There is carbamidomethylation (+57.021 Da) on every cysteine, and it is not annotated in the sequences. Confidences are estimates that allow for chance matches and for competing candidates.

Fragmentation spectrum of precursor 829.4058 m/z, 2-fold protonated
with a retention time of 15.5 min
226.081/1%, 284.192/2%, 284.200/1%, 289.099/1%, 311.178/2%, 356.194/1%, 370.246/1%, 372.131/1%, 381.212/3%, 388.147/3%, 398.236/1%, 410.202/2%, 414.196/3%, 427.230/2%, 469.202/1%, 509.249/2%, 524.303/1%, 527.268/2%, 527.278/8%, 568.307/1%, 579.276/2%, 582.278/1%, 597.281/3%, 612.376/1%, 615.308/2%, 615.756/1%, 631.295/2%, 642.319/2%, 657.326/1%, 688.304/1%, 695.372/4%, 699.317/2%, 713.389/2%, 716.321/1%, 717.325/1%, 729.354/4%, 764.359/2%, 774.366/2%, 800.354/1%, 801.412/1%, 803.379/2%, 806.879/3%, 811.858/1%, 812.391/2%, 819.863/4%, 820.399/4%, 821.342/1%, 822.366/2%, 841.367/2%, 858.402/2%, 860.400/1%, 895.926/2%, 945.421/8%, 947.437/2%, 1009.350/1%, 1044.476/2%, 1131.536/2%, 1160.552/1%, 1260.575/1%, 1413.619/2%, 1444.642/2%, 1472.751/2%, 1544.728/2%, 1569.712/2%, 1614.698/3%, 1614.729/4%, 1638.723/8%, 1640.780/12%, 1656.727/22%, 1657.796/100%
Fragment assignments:
* 381.212 = y3 +YAK
* 642.319 = y5 +NF
* 729.354 = y6 +S
* 858.402 = y7 +E
* 945.421 = y8 +S
* 1131.536 = y10 +SV
* 1260.575 = y11 +E
* 716.321 = y13 2+ +GN
* 1544.728 = y14 +L
* 284.200 = b3 +LLG
* 398.236 = b4 +N
* 527.278 = b5 +E
* 713.389 = b7 +SV
* 841.367 = y7-NH3
* 1413.619 = y13-H2O
* 764.359 = y14-NH3 2+
* 597.281 = b6-NH3
* 695.372 = b7-H2O
* 370.246 = a4
* 820.399 = parent-H2O 2+
* 1657.796 = parent
* 388.147 = int(GNES)
* 414.196 = int(LGNE)
Assignment: LLGNESVSESNFYAK
Certainty: 99%
Runners-up: -
Mods: none
Precursor error: -1.5 ppm
Matched intensity: 58%
Cleavages seen: 10 of 14
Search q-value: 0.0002
Source protein: Prepilin-type N-terminal cleavage/methylation domain-containing protein (Amuc_0394, B2UNC1)
Taxon: Akkermansia muciniphila
Neutral mass: 1656.797 Da
Order not shown by the fragments: S6-V7, N11-F12, Y13-K15

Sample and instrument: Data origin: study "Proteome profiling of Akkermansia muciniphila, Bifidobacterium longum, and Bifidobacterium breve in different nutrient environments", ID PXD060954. This sample is of Akkermansia muciniphila ATCC BAA-835 origin. Recorded for this sample: strain: ATCC BAA-835; treatment: monoculture; medium: BHI base medium; material: cell pellet; time: 24 h. The digesting enzyme was trypsin. Note that the instrument was timsTOF Pro.